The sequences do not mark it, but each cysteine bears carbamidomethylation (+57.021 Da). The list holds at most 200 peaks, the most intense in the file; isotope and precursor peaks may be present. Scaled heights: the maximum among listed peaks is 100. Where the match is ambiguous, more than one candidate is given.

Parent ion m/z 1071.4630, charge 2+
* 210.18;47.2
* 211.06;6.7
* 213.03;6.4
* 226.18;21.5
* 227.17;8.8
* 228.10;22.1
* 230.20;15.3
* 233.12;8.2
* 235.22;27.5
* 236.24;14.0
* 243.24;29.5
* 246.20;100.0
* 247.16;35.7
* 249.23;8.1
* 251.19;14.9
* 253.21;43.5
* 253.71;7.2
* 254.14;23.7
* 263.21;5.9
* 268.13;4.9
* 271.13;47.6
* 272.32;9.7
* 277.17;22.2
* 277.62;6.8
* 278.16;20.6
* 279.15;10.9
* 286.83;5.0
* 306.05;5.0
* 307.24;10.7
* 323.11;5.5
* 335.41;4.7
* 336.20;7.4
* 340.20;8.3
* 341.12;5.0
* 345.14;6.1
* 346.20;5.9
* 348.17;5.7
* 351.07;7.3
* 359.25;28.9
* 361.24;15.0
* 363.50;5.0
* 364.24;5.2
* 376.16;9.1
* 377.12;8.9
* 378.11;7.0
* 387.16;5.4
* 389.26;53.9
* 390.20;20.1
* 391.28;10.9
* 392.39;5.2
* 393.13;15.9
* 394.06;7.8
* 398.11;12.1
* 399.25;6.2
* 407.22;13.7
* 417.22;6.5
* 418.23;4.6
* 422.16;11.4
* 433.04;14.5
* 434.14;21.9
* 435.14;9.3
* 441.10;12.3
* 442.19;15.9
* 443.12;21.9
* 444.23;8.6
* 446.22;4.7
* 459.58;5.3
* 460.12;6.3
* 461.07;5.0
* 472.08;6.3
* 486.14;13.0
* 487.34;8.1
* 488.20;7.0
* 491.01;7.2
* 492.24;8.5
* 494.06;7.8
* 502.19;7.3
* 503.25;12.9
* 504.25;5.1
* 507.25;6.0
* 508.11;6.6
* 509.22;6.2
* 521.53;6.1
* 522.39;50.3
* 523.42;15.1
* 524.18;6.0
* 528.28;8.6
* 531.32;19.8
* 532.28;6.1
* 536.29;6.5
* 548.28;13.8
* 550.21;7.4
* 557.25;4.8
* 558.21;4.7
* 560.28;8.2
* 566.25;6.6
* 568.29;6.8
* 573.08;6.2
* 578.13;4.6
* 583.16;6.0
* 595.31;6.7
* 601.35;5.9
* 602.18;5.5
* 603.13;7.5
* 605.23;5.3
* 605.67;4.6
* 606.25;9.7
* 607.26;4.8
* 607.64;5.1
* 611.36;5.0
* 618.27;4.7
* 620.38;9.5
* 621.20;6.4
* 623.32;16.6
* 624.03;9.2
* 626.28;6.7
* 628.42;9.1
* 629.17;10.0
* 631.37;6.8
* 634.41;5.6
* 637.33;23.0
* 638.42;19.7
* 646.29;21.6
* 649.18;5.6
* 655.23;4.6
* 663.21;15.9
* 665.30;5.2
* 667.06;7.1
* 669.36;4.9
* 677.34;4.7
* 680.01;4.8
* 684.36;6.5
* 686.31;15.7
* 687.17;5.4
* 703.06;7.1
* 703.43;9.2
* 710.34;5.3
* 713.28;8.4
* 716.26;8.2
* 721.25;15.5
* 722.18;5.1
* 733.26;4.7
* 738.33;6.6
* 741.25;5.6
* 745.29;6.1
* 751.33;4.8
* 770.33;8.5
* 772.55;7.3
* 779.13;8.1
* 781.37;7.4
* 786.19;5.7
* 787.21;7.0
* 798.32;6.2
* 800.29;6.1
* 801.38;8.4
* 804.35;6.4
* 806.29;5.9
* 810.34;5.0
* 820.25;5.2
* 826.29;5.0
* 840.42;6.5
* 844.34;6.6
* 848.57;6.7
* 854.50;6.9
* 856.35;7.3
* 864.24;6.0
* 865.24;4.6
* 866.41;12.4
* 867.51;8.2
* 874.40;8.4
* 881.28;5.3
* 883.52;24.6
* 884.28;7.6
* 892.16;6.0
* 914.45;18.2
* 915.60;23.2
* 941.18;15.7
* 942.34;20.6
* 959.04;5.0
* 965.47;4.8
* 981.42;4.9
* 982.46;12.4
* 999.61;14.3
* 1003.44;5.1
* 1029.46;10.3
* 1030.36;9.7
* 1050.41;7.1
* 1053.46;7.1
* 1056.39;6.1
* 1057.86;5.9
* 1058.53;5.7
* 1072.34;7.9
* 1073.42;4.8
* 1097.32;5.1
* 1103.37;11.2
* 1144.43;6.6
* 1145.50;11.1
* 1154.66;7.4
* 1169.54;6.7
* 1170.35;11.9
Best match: (carb)-KVYNDGYDDDNYDYIVK (highly likely)
Elemental formula: C95H132N22O35
Calculated monoisotopic mass: 2140.9225 Da
Error: -5.2 ppm
Matched intensity: 23%
Cleavages seen: 10 of 16
Protein match: Dual specificity tyrosine-phosphorylation-regulated kinase 1A (DYRK1A, Q13627)
Location: 134-150
Taxon: Homo sapiens
Neutral mass: 2140.911 Da
Residues the ladder does not order: K1-V2, G6-D9, N11-Y12, V16-K17
Ions assigned: y2 (246.20); y3 (359.25); y4 (522.39); y5 (637.33); y7 (914.45); y8 (1029.46); b2 (271.13); b3 (434.14); b4 (548.28); b5 (663.21); b2-18 (253.21); b3-17 (417.22); b4-17 (531.32); b5-17 (646.29); b7-17 (866.41); b8-17 (981.42); a2 (243.24); y4 isotope (523.42); b4-17 isotope (532.28); b7-17 isotope (867.51)

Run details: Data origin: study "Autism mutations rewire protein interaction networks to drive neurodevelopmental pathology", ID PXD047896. Species of origin: Homo sapiens. The sample: method: Orbitrap Fusion Lumos, label-free. The digestion used trypsin. Precursors were fragmented using HCD. Fragment masses are of low resolution, good to about 0.5 m/z.